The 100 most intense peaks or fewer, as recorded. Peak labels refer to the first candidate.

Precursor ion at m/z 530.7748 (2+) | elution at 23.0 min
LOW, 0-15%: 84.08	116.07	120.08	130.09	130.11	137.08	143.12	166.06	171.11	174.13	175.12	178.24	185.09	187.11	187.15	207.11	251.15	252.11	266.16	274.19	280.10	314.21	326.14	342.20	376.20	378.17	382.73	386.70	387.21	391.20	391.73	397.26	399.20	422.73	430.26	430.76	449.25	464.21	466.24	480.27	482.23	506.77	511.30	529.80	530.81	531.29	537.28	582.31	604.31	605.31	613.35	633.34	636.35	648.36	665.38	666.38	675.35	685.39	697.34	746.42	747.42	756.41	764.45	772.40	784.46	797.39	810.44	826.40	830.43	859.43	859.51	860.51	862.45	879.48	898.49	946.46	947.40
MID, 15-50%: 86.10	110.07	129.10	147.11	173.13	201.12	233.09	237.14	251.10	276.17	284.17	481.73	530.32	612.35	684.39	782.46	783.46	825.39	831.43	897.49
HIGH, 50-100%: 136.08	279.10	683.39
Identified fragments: 147.11 [y1 +K], 284.17 [y2 +H], 397.26 [y3 +L], 511.30 [y4 +N], 612.35 [y5 +T], 683.39 [y6 +A], 342.20 [y6(2+)], 782.46 [y7 +V], 391.73 [y7(2+)], 897.49 [y8 +D], 449.25 [y8(2+)], 279.10 [b2 +YD], 378.17 [b3 +V], 129.10 [y1-18], 130.09 [y1-17], 266.16 [y2-18], 665.38 [y6-18], 764.45 [y7-18], 382.73 [y7-18(2+)], 879.48 [y8-18], 251.10 [a2], 143.12 [int(VA-28)], 171.11 [int(VA)], 251.15 [int(LH)], 466.24 [int(TNLH)], 84.08 [imm(K-17)], 86.10 [imm(L/I)], 110.07 [imm(H)], 136.08 [imm(Y)], 130.11 [y1-18+i], 137.08 [imm(Y)+i], 252.11 [a2+i], 280.10 [b2+i], 613.35 [y5+i], 666.38 [y6-18+i], 684.39 [y6+i], 685.39 [y6+2i], 783.46 [y7+i], 898.49 [y8+i]
Possible peptides: {"YDVATNLHK": "99%"}
Modifications: none | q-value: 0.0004
Probably co-isolated: SILINKDTR/2 at m/z 530.31, with 175.12 [y1], 201.12 [b2], 276.17 [y2], 314.21 [b3], 391.20 [y3], 633.34 [y5], 746.42 [y6], 784.46 [b7], 859.51 [y7]

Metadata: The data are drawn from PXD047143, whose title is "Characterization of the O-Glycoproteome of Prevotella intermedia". The biological material was derived from Prevotella intermedia ATCC 25611 = DSM 20706. Experimental condition: strain: ATCC 25611. Peptides were produced with trypsin as the protease. Mass spectrometer: Orbitrap Fusion Lumos. Fragmentation method: HCD.